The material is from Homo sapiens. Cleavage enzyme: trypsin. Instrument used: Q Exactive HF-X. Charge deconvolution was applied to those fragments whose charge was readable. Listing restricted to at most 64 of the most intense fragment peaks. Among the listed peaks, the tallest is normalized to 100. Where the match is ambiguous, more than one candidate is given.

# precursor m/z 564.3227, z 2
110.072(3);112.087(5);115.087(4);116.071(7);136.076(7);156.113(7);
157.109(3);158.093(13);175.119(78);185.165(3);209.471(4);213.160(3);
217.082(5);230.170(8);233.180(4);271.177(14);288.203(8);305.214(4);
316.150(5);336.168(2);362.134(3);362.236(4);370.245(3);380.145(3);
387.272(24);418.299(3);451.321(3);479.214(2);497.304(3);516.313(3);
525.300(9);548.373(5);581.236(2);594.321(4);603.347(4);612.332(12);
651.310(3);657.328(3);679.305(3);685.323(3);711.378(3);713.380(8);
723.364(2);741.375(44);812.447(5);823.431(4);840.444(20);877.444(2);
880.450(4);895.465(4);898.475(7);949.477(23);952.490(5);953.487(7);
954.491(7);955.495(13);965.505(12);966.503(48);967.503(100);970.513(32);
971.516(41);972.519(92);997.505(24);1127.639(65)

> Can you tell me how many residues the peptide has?
It contains 7 residues.

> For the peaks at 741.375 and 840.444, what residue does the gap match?
Observed 99.069, residue mass 99.068, matched to valine (V).

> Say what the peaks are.
mz,ion
175.119,y1
288.203,y2
387.272,y3
516.313,y4
603.347,y5
362.236,b1
525.300,b2
612.332,b3
741.375,b4
840.444,b5
157.109,y1-H2O
158.093,y1-NH3
271.177,y2-NH3
370.245,y3-NH3
594.321,b3-H2O
723.364,b4-H2O
497.304,a2
713.380,a4
812.447,a5
1127.639,precursor
316.150,internal SEV
362.134,internal YSE-H2O
380.145,internal YSE
479.214,internal YSEV
112.087,immonium R-NH3
136.076,immonium Y
305.214,intact tag

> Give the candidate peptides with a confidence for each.
#1 [TMTpro]-GYSEVLR [99%]

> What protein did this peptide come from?
Protein phosphatase 1 regulatory subunit 12B (PPP1R12B, O60237), residues 228 to 234.

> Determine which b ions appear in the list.
b1, b2, b3, b4 and b5.